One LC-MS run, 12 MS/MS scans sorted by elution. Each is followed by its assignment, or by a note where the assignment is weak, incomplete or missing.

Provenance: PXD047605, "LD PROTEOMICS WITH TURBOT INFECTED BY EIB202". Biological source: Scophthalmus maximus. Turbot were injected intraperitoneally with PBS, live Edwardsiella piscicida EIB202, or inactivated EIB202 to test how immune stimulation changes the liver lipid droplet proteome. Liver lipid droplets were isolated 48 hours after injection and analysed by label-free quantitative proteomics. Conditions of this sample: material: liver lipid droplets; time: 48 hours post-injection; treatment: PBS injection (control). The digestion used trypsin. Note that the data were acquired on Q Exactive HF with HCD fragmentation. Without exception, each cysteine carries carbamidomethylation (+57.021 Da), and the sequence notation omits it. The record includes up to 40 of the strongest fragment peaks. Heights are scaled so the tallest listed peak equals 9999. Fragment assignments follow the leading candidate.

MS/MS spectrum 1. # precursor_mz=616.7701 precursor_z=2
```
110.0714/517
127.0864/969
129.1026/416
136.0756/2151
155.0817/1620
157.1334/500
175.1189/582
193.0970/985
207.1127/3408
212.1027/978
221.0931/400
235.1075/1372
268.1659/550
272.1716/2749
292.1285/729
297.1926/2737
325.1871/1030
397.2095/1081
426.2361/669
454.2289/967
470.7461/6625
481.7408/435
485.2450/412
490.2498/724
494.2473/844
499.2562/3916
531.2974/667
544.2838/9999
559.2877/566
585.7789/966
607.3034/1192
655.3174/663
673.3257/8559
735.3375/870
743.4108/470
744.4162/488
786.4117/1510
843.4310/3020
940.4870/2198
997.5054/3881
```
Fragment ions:
mz,ion
175.12,y1
272.17,y2
735.34,y6
221.09,b2
193.10,a2
136.08,immonium Y
Call: GYNYGQYDPR
Probability correct: 60%
Competing matches: something unlisted (prob. 40%)
Observed mass: 1231.526 Da
Further peaks fit a co-eluting peptide: AYGPGIEPTGNR, charge 2, m/z 616.30; its peaks: b2 235.11, b3 292.13, y5 544.28, b6 559.29, y6 673.33, y7 786.41, y8 843.43, y9 940.49, y10 997.51

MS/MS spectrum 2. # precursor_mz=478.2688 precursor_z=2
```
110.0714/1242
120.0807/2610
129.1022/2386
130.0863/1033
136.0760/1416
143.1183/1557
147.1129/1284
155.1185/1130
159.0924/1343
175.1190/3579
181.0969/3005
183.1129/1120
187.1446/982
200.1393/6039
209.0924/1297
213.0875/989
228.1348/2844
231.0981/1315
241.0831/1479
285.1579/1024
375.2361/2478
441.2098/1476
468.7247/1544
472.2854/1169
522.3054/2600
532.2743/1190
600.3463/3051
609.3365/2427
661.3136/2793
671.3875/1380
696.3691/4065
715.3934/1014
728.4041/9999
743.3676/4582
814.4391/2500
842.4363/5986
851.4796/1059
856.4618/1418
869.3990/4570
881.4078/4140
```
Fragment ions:
mz,ion
175.12,y1
472.29,y4
600.35,y6
671.39,y7
728.40,y8
228.13,b2
285.16,b3
200.14,a2
Call: NLGAGASLPR
Probability correct: 80%
Competing matches: something unlisted (prob. 20%)
Observed mass: 954.523 Da

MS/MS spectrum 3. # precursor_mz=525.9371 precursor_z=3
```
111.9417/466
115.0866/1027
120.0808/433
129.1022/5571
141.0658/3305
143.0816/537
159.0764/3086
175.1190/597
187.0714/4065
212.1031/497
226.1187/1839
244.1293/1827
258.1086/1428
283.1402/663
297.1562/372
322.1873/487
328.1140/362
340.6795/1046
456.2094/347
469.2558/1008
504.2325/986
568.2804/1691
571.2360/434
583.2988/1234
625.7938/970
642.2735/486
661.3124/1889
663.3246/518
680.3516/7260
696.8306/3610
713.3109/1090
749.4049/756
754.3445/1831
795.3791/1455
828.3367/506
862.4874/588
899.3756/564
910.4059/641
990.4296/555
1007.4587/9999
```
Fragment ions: nothing assigned
Call: unidentified
Observed mass: 1574.789 Da

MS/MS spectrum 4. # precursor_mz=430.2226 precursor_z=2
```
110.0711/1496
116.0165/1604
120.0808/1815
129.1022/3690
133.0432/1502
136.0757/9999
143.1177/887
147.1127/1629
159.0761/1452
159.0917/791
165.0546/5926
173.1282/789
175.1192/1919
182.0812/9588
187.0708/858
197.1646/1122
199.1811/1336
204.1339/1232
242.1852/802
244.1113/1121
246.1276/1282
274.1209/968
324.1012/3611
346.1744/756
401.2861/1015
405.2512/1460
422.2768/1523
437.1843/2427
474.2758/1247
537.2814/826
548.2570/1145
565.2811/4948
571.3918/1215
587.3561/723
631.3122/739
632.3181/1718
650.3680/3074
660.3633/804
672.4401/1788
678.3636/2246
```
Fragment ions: nothing assigned
Call: not identified
Observed mass: 858.431 Da

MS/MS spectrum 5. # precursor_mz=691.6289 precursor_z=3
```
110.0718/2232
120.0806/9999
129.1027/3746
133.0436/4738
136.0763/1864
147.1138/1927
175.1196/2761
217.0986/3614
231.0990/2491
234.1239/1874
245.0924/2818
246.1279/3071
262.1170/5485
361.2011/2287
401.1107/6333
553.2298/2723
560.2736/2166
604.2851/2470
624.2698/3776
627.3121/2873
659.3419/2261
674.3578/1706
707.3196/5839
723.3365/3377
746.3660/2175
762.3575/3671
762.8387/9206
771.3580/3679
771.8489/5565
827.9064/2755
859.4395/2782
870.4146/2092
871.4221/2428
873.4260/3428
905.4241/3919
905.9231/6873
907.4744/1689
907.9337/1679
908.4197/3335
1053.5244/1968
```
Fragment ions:
mz,ion
175.12,y1
361.20,y2
746.37,y5
859.44,y6
1053.52,y8
627.31,y10++
707.32,y11++
771.36,y12++
827.91,y13++
762.36,y12-H2O++
762.84,y12-NH3++
401.11,b3-H2O
231.10,a2
110.07,immonium H
133.04,immonium C(cam)
Call: EECIQCAEGHLQQEWR
Probability correct: 90%
Competing matches: none in contention
Calculated mass: 2071.8840 Da
Share of listed intensity explained: 40%
Cleavages seen: 9 of 15
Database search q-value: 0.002
Observed mass: 2071.865 Da

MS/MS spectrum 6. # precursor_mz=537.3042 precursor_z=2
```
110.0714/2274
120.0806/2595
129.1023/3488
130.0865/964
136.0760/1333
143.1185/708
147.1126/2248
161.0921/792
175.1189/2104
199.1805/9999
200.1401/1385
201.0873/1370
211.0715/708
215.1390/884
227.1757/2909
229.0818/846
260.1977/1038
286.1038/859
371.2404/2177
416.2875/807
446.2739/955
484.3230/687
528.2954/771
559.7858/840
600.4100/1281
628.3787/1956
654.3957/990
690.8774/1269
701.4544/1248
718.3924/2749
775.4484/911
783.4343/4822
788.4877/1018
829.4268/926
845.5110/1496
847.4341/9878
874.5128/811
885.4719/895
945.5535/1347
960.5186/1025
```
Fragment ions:
mz,ion
175.12,y1
371.24,y3
484.32,y4
718.39,y6
847.43,y7
960.52,y8
227.18,b2
654.40,y6-CH4SO
783.43,y7-CH4SO
829.43,y7-H2O
199.18,a2
528.30,precursor-H2O++
Call: LIESM[+15.9949]IPVR
Probability correct: 95%
Competing matches: none in contention
Calculated mass: 1072.5951 Da
Share of listed intensity explained: 52%
Cleavages seen: 6 of 8
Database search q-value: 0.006
Observed mass: 1072.594 Da

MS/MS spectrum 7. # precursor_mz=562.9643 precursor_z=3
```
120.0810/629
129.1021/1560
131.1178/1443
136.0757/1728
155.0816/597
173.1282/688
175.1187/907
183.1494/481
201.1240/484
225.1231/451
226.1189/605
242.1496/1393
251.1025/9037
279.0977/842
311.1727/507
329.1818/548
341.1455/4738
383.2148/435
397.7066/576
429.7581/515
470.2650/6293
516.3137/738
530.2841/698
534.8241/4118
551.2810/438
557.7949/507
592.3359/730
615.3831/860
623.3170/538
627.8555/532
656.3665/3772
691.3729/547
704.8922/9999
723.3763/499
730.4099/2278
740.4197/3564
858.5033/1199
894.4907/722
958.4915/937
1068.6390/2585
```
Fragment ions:
mz,ion
175.12,y1
516.31,y4
615.38,y5
730.41,y6
858.50,y7
429.76,y7++
1068.64,y9
534.82,y9++
592.34,y10++
627.86,y11++
656.37,y12++
704.89,y13++
470.27,y13+++
279.10,b2
251.10,a2
155.08,internal PG
226.12,internal PGA
341.15,internal PGAD
551.28,internal PGADPL
136.08,immonium Y
Call: DYPGADPLKDVEVLR
Probability correct: 99%
Competing matches: none in contention
Calculated mass: 1685.8625 Da
Share of listed intensity explained: 75%
Cleavages seen: 10 of 14
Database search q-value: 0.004
Observed mass: 1685.871 Da
Further peaks fit a co-eluting peptide: LQSIM[+15.9949]GVAMPLFHAR, charge 3, m/z 562.96; its peaks: b2 242.15, b3 329.18, y3 383.21, y4 530.28, y6 740.42

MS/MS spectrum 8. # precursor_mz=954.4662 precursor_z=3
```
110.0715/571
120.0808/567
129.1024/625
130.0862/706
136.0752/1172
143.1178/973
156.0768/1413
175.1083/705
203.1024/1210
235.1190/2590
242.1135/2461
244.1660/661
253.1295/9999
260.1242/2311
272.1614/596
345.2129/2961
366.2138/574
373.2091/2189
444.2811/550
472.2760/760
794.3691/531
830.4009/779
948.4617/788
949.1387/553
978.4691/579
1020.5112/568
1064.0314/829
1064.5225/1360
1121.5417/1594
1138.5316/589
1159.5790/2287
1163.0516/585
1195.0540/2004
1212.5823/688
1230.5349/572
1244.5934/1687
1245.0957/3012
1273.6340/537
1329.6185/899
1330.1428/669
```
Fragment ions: nothing assigned
Call: unidentified
Observed mass: 2860.377 Da

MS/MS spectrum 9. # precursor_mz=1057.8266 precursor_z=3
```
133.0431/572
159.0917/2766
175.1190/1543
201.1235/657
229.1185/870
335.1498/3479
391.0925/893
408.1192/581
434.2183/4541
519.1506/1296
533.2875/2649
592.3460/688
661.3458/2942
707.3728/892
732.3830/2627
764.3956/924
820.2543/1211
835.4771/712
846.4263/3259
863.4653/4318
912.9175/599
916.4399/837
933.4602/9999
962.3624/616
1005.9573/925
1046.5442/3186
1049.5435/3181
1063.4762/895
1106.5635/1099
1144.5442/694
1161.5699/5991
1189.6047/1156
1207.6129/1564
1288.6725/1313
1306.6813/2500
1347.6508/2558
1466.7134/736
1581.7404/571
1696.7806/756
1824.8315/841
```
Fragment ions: nothing assigned
Call: no reliable match
Observed mass: 3170.458 Da

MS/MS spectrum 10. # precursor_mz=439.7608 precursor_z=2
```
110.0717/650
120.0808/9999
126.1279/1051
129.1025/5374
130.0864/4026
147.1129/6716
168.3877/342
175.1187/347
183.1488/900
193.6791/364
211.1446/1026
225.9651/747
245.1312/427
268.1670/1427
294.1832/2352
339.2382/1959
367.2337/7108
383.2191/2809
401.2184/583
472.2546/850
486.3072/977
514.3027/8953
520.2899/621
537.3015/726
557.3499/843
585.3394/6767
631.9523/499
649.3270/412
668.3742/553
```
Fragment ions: nothing assigned
Call: no confident match
Observed mass: 877.507 Da

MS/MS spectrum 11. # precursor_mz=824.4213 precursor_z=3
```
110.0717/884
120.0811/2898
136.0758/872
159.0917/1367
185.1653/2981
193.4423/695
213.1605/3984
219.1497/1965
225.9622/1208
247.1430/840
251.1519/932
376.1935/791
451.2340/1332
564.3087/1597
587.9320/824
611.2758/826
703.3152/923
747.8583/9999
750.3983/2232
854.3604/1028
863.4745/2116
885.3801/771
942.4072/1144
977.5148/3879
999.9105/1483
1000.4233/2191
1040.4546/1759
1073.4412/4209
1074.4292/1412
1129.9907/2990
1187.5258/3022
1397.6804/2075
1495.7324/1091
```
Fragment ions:
mz,ion
1187.53,y10
1397.68,y12
747.86,y13++
251.15,b2
451.23,b4
564.31,b5
750.40,b6
863.47,b7
977.51,b8
219.15,internal VF-CO
247.14,internal VF
110.07,immonium H
120.08,immonium F
136.08,immonium Y
159.09,immonium W
Call: IHEALWLNPPISDYDVFNEAK
Probability correct: 90%
Competing matches: none in contention
Calculated mass: 2470.2169 Da
Share of listed intensity explained: 54%
Cleavages seen: 8 of 20
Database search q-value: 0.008
Observed mass: 2470.242 Da

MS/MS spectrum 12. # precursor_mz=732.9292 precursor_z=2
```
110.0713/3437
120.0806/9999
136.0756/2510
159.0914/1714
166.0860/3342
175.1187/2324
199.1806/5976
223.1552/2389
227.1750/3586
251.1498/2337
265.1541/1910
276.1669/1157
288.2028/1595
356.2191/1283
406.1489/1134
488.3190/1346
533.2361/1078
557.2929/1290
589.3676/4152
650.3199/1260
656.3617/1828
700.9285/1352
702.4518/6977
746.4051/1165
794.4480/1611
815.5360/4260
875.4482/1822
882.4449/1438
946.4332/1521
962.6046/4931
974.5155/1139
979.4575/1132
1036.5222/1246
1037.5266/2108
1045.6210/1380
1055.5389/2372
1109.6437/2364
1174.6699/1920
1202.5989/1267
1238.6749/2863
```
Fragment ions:
mz,ion
175.12,y1
288.20,y2
702.45,y6
815.54,y7
650.32,b5
700.93,precursor-CH4SO++
120.08,immonium F
Call: M[+15.9949]ELFLITVTLLR
Probability correct: 40%
Competing matches: something unlisted (prob. 60%)
Observed mass: 1463.844 Da